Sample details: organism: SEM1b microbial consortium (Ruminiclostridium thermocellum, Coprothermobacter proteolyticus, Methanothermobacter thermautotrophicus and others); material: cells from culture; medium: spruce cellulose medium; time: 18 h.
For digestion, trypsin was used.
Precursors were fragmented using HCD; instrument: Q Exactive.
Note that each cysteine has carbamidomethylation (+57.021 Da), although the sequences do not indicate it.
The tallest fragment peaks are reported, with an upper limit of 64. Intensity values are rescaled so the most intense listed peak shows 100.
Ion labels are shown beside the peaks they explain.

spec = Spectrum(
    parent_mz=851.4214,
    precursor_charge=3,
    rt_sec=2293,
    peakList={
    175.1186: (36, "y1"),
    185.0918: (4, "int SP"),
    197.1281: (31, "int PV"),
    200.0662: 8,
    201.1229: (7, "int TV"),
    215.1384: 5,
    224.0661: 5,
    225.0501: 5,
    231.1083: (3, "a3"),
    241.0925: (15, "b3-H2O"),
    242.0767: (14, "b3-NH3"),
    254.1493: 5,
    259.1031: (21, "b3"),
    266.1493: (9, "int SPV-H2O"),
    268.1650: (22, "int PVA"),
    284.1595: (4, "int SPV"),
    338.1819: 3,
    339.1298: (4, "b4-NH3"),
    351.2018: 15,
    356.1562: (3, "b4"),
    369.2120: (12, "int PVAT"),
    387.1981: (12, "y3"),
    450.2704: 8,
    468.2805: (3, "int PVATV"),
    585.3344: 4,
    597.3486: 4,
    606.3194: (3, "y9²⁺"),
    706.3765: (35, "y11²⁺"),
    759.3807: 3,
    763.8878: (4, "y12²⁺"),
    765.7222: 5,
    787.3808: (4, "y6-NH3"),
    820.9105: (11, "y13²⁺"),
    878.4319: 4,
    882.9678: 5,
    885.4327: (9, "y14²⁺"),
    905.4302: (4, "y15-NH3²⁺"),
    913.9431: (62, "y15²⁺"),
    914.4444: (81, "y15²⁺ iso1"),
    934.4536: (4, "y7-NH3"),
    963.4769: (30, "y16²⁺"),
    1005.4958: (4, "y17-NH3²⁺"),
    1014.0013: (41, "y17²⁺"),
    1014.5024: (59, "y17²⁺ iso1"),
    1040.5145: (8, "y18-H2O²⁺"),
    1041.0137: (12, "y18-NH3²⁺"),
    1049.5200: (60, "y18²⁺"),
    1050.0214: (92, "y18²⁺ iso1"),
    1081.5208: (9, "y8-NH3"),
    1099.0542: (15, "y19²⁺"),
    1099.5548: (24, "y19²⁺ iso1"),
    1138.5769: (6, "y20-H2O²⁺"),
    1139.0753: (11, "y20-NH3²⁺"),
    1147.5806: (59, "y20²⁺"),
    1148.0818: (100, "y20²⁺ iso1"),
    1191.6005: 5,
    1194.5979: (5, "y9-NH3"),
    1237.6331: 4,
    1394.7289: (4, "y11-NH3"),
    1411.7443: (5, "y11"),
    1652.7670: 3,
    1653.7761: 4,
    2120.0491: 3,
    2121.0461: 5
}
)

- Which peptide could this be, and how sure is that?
  NGSPVATVGENDSIIFFNFRPDR
Probability: 99%
Other candidates: none found

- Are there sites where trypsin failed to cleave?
  None present.

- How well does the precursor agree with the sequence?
  m/z (calc) = 851.4225; error = -1.2 ppm.